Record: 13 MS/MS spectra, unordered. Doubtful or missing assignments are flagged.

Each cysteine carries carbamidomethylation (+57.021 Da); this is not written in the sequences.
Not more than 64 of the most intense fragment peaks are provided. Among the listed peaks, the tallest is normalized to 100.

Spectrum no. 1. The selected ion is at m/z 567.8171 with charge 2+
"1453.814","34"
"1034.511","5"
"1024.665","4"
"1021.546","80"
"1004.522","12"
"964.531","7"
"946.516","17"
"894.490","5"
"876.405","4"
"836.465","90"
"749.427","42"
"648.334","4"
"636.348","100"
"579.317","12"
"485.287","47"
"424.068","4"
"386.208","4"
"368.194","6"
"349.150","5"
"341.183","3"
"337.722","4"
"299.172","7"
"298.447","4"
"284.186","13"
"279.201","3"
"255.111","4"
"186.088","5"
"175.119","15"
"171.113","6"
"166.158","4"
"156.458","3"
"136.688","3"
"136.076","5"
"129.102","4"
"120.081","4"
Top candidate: IGQSIGYQIR (99%)
Mass error: +0.3 ppm
Intensity explained: 70%
Bond coverage: 6 of 9
Observed mass: 1133.620 Da
Residues the ladder does not order: G6-I9
Fragment ions:
136.076,imm Y
171.113,b2
175.119,y1
186.088,GQ internal
299.172,b3
349.150,GYQ internal
368.194,b4-H2O
386.208,b4
636.348,y5
749.427,y6
836.465,y7
946.516,y8-H2O
964.531,y8
1004.522,y9-NH3
1021.546,y9

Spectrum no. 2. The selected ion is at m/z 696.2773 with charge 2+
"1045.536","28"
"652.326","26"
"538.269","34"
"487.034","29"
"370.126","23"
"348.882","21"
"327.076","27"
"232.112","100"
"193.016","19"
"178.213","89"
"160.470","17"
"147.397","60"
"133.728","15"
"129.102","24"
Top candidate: CVM(+15.99)NEGM(+15.99)PMYK (55%)
Observed mass: 1390.540 Da
Fragment ions:
129.102,y1-H2O
232.112,a2
538.269,y4

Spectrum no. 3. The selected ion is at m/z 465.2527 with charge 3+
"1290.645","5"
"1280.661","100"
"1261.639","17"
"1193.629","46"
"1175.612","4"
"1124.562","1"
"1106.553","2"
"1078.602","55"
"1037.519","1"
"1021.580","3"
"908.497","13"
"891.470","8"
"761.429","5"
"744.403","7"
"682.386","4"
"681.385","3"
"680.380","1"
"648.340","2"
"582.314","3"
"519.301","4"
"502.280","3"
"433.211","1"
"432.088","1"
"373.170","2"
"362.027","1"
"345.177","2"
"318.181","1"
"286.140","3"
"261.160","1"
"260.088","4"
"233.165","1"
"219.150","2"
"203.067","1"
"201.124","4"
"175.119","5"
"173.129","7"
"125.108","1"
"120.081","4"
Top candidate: LSDGLFLETSRR (99%)
Mass error: +0.1 ppm
Intensity explained: 86%
Bond coverage: 9 of 11
Observed mass: 1392.736 Da
Residues the ladder does not order: T9-R11
Fragment ions:
120.081,imm F
173.129,a2
175.119,y1
201.124,b2
203.067,SD internal
233.165,LF-CO internal
260.088,SDG internal
261.160,LF internal
286.140,DGL internal
318.181,GLF internal
345.177,a4
373.170,b4
433.211,DGLF internal
519.301,y4
648.340,y5
744.403,y6-NH3
761.429,y6
891.470,y7-NH3
908.497,y7
1021.580,y8
1078.602,y9
1175.612,y10-H2O
1193.629,y10
1280.661,y11

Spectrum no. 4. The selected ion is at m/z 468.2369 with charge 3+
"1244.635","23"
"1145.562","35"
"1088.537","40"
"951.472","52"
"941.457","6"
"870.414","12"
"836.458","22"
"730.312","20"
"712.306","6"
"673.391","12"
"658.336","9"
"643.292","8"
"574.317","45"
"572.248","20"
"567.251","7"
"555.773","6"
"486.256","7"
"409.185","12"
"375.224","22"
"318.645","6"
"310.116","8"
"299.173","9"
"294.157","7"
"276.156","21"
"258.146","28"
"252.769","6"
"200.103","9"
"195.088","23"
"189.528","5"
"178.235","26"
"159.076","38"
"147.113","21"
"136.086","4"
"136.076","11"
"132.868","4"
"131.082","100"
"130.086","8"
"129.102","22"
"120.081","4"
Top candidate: SAVGHDYVAQVEK (99%)
Mass error: +0.0 ppm
Intensity explained: 86%
Bond coverage: 11 of 12
Observed mass: 1401.689 Da
Residues the ladder does not order: A9-Q10
Fragment ions:
129.102,y1-H2O
130.086,y1-NH3
131.082,a2
136.076,imm Y
147.113,y1
159.076,b2
195.088,GH internal
200.103,AQ internal
258.146,b3
276.156,y2
294.157,VGH internal
299.173,VAQ internal
310.116,GHD internal
375.224,y3
409.185,VGHD internal
486.256,y4-NH3
555.773,b11-NH3^2
567.251,b6
574.317,y5
658.336,y12^2
673.391,y6
712.306,b7-H2O
730.312,b7
836.458,y7
951.472,y8
1088.537,y9
1145.562,y10
1244.635,y11

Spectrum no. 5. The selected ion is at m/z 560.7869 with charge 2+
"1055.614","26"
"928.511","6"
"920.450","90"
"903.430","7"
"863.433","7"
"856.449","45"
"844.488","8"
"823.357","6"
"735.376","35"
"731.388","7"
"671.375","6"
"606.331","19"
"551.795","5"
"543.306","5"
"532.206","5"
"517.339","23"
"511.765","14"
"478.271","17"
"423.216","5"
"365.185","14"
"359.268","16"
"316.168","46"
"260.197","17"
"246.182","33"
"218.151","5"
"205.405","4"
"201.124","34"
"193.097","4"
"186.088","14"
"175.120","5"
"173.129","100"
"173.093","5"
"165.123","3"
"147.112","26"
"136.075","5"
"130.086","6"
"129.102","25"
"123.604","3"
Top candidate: SLGQEQLM(+15.99)AK (99%)
Mass error: -0.1 ppm
Intensity explained: 59%
Bond coverage: 8 of 9
Observed mass: 1119.559 Da
Residues the ladder does not order: S1-L2
Fragment ions:
129.102,y1-H2O
130.086,y1-NH3
147.112,y1
173.129,a2
186.088,GQ internal
201.124,b2
218.151,y2
365.185,y3
423.216,y7-H2O^2
478.271,y4
606.331,y5
671.375,y6-CH4SO
735.376,y6
863.433,y7
903.430,b8
920.450,y8

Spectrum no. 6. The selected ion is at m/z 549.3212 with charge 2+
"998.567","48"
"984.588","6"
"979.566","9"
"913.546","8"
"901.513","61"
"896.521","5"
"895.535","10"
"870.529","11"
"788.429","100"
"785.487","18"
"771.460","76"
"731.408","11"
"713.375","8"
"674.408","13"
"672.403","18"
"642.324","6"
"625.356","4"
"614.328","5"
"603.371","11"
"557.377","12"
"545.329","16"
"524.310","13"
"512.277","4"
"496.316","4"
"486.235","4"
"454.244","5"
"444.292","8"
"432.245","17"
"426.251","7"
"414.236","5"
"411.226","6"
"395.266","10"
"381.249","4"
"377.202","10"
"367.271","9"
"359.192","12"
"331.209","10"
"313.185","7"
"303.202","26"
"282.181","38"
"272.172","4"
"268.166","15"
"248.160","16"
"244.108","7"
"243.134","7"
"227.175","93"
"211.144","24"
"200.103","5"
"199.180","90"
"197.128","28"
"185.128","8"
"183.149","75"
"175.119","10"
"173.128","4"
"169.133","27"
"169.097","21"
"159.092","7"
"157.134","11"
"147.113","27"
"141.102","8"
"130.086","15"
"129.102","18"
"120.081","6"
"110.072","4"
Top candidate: VPLGWLEGVK (99%)
Mass error: -0.2 ppm
Intensity explained: 36%
Bond coverage: 8 of 9
Observed mass: 1096.628 Da
Residues the ladder does not order: G8-V9
Fragment ions:
129.102,y1-H2O
130.086,y1-NH3
147.113,y1
159.092,imm W
169.133,a2
197.128,b2
268.166,PLG internal
303.202,y3
414.236,y4-H2O
432.245,y4
454.244,PLGW internal
486.235,GWLE internal
545.329,y5
731.408,y6
788.429,y7
901.513,y8
998.567,y9

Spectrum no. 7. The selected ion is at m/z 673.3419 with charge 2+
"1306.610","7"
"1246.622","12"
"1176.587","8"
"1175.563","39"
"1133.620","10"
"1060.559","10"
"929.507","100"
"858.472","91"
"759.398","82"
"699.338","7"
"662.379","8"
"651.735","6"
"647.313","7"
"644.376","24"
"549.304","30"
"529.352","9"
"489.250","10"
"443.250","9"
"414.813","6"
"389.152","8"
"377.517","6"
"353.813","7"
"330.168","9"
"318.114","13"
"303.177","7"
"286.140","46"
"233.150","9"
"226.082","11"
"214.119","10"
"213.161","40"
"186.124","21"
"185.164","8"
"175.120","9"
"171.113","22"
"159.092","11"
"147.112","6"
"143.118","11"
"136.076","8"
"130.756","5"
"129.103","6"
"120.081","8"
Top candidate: VADMAVDDLIQR (99%)
Mass error: -1.1 ppm
Intensity explained: 64%
Bond coverage: 10 of 11
Observed mass: 1344.669 Da
Residues the ladder does not order: none
Fragment ions:
143.118,a2
171.113,b2
175.120,y1
286.140,b3
303.177,y2
318.114,ADM internal
389.152,ADMA internal
529.352,y4
644.376,y5
759.398,y6
858.472,y7
929.507,y8
1060.559,y9
1175.563,y10
1246.622,y11

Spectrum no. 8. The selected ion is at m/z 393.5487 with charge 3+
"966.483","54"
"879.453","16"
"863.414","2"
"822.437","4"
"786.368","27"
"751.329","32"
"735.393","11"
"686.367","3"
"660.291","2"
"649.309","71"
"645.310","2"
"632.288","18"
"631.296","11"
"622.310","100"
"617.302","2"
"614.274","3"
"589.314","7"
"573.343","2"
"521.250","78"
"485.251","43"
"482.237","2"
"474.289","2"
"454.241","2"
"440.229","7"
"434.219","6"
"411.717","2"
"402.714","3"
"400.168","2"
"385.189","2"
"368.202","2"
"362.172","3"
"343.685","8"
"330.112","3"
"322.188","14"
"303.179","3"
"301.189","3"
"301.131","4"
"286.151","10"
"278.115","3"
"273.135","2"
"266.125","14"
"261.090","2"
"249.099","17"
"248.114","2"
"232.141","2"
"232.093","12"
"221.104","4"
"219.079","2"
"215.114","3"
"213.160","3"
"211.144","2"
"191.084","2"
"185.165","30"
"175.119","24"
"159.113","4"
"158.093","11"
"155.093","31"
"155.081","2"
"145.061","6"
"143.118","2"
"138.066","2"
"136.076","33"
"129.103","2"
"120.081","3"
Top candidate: IVSGSLHYFR (99%)
Mass error: -0.1 ppm
Intensity explained: 49%
Bond coverage: 8 of 9
Observed mass: 1177.624 Da
Residues the ladder does not order: I1-V2
Fragment ions:
120.081,imm F
136.076,imm Y
145.061,SG internal
158.093,y1-NH3
175.119,y1
185.165,a2
213.160,b2
232.093,SGS internal
273.135,HY-CO internal
301.131,HY internal
322.188,y2
368.202,y5^2
402.714,y6-H2O^2
411.717,y6^2
440.229,y7^2
485.251,y3
622.310,y4
735.393,y5
822.437,y6
879.453,y7
966.483,y8

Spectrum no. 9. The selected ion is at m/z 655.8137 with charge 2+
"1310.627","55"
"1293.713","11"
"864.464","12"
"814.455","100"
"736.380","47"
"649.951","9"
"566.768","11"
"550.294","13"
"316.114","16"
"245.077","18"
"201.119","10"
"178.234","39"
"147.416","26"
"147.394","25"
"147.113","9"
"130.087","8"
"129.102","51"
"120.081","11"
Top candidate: EDAMKWFQQK (99%)
Mass error: +0.3 ppm
Intensity explained: 48%
Bond coverage: 5 of 9
Observed mass: 1309.613 Da
Residues the ladder does not order: E1-D2, M4-K5, F7-Q9
Fragment ions:
120.081,imm F
129.102,y1-H2O
130.087,y1-NH3
147.113,y1
245.077,b2
316.114,b3
550.294,y4
736.380,y5
1310.627,p

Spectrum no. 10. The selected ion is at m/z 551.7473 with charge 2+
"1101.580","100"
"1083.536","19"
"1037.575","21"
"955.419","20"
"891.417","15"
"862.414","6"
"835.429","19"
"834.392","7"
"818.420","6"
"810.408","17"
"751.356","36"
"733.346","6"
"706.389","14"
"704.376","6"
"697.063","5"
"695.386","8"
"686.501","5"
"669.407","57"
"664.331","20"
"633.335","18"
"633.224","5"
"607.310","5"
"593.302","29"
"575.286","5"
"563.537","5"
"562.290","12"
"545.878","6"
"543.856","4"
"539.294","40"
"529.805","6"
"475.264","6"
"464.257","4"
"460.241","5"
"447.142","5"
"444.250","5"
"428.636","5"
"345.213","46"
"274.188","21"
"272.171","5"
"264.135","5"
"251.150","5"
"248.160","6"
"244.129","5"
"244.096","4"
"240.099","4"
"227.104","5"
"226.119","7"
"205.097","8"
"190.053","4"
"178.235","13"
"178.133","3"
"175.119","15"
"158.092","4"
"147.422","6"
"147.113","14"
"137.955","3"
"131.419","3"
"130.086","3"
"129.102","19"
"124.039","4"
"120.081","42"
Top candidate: FGM(+15.99)SGFDPTK (99%)
Mass error: -0.0 ppm
Intensity explained: 30%
Bond coverage: 9 of 9
Observed mass: 1101.480 Da
Residues the ladder does not order: none
Fragment ions:
120.081,imm F
129.102,y1-H2O
130.086,y1-NH3
147.113,y1
205.097,b2
248.160,y2
345.213,y3
460.241,y4
607.310,y5
664.331,y6
733.346,y7-H2O
751.356,y7
891.417,y9-CH4SO
955.419,y9

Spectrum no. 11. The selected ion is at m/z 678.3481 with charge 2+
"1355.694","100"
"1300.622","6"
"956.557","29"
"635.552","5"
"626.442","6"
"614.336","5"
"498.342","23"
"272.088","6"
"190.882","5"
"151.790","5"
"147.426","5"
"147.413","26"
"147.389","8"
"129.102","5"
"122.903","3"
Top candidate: (+42.01)-GDGQSENKPLLR (90%)
Mass error: -1.8 ppm
Intensity explained: 69%
Bond coverage: 4 of 11
Observed mass: 1354.682 Da
Residues the ladder does not order: G1-G3, S5-N7, P9-R12
Fragment ions:
272.088,b3
498.342,y4
626.442,y5
956.557,y8
1355.694,p

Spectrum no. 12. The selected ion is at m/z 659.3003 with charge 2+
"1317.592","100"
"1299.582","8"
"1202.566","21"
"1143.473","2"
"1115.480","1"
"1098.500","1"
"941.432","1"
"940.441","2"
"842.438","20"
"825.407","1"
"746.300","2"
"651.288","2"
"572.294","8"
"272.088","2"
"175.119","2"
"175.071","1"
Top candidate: DSSADNRPGGWR (90%)
Mass error: +0.2 ppm
Intensity explained: 93%
Bond coverage: 4 of 11
Observed mass: 1316.586 Da
Residues the ladder does not order: S2-D5, N6-R7, P8-W11
Fragment ions:
175.071,a2
175.119,y1
272.088,b3-H2O
572.294,y5
746.300,b7
825.407,y7-NH3
842.438,y7
940.441,y8-NH3
1098.500,y10-NH3
1115.480,a11
1143.473,b11
1202.566,y11
1317.592,p

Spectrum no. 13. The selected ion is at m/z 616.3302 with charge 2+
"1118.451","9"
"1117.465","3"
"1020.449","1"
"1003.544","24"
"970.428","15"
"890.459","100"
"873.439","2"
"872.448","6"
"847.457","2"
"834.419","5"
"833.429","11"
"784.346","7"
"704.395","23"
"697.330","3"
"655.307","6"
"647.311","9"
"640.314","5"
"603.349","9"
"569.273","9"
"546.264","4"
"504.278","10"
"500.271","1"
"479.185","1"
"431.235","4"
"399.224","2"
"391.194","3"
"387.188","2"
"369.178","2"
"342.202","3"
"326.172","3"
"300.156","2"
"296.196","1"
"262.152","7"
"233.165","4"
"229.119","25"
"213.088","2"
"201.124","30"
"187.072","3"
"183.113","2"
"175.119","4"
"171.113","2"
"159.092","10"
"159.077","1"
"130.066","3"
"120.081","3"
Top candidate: DLIGETVIESR (99%)
Mass error: +0.2 ppm
Intensity explained: 68%
Bond coverage: 9 of 10
Observed mass: 1230.646 Da
Residues the ladder does not order: D1-L2
Fragment ions:
159.077,GE-CO internal
171.113,IG internal
175.119,y1
187.072,GE internal
201.124,a2
229.119,b2
262.152,y2
300.156,IGE internal
342.202,b3
387.188,GETV internal
391.194,y3
399.224,b4
504.278,y4
603.349,y5
704.395,y6
872.448,y8-H2O
873.439,y8-NH3
890.459,y8
1003.544,y9

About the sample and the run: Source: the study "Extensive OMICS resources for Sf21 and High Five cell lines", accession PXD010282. Species in the dataset: Spodoptera frugiperda and Trichoplusia ni. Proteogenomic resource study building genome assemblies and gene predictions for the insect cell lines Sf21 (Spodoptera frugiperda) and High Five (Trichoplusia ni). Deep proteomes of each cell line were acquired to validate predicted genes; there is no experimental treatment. Protease: trypsin. Note that fragments of known charge are reported as if singly charged.